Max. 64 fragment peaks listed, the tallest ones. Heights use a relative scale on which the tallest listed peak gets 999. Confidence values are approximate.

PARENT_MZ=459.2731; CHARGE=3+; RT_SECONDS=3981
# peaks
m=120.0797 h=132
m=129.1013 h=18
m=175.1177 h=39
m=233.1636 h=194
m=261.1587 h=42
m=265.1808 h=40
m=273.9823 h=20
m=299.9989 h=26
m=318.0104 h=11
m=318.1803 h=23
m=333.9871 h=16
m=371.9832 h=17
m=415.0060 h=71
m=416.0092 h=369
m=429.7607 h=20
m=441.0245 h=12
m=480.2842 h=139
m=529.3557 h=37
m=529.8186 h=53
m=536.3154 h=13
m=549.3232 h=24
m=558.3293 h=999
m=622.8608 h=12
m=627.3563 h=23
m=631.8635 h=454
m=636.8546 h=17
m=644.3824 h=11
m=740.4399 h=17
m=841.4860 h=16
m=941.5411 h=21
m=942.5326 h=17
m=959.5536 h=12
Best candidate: IFRTTSAP[Oxidation]VIVR
Conf.: doubtful, 35%
Measured neutral mass: 1374.797 Da
Fragment matches: imm(F) 120.0797 | y1 175.1177 | a2 233.1636 | b2 261.1587 | y8²⁺ 429.7607 | y9²⁺ 480.2842 | y10-H2O²⁺ 549.3232 | y10²⁺ 558.3293 | y11-H2O²⁺ 622.8608 | y11²⁺ 631.8635 | y7-NH3 740.4399 | y8-NH3 841.4860 | y9-H2O 941.5411 | y9-NH3 942.5326 | y9 959.5536

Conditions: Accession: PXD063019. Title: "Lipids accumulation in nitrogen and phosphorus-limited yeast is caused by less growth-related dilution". Species in the dataset: Yarrowia lipolytica and Rhodotorula toruloides. Experimental condition: strain: IFO0880; material: cells; method: label-free data-dependent acquisition, Orbitrap Fusion Lumos. The protease here was trypsin. The fragmentation method was HCD.